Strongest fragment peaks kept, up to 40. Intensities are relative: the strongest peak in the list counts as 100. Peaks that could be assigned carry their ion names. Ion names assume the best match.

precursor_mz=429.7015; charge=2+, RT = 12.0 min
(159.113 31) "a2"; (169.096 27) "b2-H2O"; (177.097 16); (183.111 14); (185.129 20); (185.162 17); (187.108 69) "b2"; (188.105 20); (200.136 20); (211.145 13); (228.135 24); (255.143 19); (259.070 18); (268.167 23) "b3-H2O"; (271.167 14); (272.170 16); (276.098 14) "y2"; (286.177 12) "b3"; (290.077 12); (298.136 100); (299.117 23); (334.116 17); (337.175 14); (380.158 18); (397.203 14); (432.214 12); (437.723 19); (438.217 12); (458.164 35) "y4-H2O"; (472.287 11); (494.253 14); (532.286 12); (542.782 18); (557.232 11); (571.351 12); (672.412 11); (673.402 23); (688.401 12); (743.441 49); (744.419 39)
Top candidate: SVVPAEC[Carbamidomethyl]P
Estimated confidence: probable, 90%
Monoisotopic mass: 857.3953 Da
Precursor mass error: -8.0 ppm
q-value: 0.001
Precursor neutral mass: 857.388 Da

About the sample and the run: Digestion protease: trypsin.